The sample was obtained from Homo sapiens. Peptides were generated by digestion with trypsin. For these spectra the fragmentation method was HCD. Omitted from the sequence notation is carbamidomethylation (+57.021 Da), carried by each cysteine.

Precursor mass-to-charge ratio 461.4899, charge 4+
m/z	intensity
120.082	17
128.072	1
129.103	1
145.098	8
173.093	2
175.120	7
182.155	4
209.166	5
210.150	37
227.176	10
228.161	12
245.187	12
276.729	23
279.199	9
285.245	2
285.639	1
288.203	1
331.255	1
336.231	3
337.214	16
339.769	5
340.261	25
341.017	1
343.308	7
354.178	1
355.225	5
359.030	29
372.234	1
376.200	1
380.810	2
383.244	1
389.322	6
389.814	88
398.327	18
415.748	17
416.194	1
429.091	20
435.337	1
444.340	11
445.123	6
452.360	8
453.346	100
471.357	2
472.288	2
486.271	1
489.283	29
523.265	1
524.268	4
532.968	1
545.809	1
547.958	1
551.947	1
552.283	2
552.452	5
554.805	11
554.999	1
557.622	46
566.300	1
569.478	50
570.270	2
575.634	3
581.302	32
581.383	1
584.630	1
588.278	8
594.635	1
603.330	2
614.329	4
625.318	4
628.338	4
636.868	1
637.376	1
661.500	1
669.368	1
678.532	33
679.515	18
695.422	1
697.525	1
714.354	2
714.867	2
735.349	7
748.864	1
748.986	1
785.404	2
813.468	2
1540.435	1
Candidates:
1. TASRGDFMFSADRLIR, 0.99
Modifications: none
Precursor mass error: +5.3 ppm
Matched intensity: 25%
Backbone bonds with an ion: 10 of 15
From protein: Uracil phosphoribosyltransferase homolog (UPRT, Q96BW1)
Organism: Homo sapiens
Neutral mass: 1841.930 Da
Residues whose order the peaks leave open: S3-D6, A11-D12, R13-L14
Annotated peaks: 175.120 -> y1; 288.203 -> y2; 279.199 -> y4++; 372.234 -> y6++; 415.748 -> y7++; 489.283 -> y8++; 554.805 -> y9++; 628.338 -> y10++; 557.622 -> y14+++; 581.302 -> y15+++; 173.093 -> b2; 588.278 -> b6; 735.349 -> b7; 813.468 -> y7-NH3; 570.270 -> b6-H2O; 285.639 -> b6-H2O++; 145.098 -> a2; 416.194 -> SRGD internal; 120.082 -> immonium F